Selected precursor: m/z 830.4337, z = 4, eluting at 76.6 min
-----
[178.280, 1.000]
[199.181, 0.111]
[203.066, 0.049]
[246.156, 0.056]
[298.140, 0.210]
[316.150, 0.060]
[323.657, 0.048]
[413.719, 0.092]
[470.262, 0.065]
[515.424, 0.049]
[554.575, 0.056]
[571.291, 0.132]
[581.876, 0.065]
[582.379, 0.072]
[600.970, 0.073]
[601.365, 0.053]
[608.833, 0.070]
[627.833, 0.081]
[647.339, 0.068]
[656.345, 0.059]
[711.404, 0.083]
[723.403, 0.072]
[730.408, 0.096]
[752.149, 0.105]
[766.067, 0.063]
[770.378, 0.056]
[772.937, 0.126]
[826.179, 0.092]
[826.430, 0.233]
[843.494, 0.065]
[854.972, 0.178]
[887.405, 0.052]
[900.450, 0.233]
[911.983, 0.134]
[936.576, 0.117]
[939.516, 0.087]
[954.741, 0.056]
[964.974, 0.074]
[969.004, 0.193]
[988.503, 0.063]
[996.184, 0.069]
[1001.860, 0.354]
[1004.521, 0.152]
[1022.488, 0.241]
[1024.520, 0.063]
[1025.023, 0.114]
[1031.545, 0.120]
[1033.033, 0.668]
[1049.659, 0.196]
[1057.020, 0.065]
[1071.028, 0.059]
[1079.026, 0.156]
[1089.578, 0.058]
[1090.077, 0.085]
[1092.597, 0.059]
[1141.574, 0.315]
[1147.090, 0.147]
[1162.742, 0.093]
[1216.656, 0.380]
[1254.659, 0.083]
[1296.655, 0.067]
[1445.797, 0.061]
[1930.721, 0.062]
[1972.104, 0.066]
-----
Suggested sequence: DSIPDKVTGLDIGANDYVTKPFEIEELLAR, probability 99%
Elemental formula: C148H236N36O50 | Precursor error: +0.8 ppm | Cleavages seen: 15 of 29 | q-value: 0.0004 | Taxon: Bacillus subtilis | Neutral mass: 3317.706 Da
Annotation: 246.156 [y2]; 601.365 [y5]; 730.408 [y6]; 843.494 [y7]; 1216.656 [y10]; 608.833 [y10++]; 1445.797 [y12]; 723.403 [y12++]; 772.937 [y13++]; 911.983 [y15++]; 969.004 [y16++]; 1004.521 [y17++]; 1033.033 [y18++]; 1089.578 [y19++]; 1147.090 [y20++]; 1001.860 [y27+++]; 203.066 [b2]; 316.150 [b3]; 1141.574 [b11]; 571.291 [b11++]; 1254.659 [b12]; 627.833 [b12++]; 656.345 [b13++]; 1024.520 [y18-NH3++]; 298.140 [b3-H2O]; 647.339 [b13-H2O++]; 826.179 [prec-NH3++++]; 826.430 [prec-NH3++++ isotope]; 1025.023 [y18-NH3++ isotope]; 1090.077 [y19++ isotope]

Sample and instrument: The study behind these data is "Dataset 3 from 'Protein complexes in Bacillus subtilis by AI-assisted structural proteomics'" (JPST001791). Taxonomy: Bacillus subtilis subsp. subtilis str. 168. Recorded for this sample: strain: 168; material: cells, soluble proteome; treatment: in-cell crosslinking with DSSO; extract: crosslinked peptides enriched by cation exchange and size exclusion chromatography. For digestion, trypsin was used. Instrument of acquisition: Orbitrap Fusion Lumos.